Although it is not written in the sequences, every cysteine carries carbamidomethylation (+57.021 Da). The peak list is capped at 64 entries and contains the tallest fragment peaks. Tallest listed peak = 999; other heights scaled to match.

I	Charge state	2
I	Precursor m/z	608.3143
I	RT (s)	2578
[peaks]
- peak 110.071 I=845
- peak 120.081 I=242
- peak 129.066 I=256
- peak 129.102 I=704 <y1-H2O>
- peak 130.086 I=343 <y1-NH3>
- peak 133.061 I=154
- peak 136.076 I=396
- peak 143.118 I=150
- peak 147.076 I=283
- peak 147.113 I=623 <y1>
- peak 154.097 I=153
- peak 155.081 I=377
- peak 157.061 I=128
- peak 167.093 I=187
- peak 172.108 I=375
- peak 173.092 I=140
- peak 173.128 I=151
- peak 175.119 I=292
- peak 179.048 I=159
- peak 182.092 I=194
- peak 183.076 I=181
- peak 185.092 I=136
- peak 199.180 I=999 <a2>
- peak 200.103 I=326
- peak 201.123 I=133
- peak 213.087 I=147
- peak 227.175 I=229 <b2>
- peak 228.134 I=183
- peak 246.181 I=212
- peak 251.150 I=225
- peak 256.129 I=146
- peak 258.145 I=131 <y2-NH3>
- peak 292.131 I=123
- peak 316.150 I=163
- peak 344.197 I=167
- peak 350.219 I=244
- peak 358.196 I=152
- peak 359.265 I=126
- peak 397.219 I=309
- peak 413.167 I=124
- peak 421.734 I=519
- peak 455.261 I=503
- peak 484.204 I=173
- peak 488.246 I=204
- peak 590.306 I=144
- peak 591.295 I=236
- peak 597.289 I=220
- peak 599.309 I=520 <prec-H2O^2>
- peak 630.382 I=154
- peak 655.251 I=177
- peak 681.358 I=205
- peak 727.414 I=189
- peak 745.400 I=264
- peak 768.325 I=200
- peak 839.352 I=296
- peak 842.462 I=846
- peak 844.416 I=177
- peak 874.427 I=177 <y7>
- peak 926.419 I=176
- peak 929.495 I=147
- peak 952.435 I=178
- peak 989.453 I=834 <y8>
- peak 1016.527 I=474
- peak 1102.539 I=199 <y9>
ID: LLDENENLQK, good
Chemical formula: C51H86N14O20; Error: -0.2 ppm; Bonds covered: 4 of 9; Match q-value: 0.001; From protein: Phosphoprotein membrane anchor with glycosphingolipid microdomains 1 (PAG1, F1MQC1); Protein's organism: Bos taurus; Neutral mass: 1214.614 Da; Order not shown by the fragments: E4-Q9

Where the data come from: Sample organism: Bos taurus. Recorded for this sample: material: rod outer segment membranes. The digesting enzyme was trypsin. Fragment spectra were generated by HCD and measured on Orbitrap Exploris 480.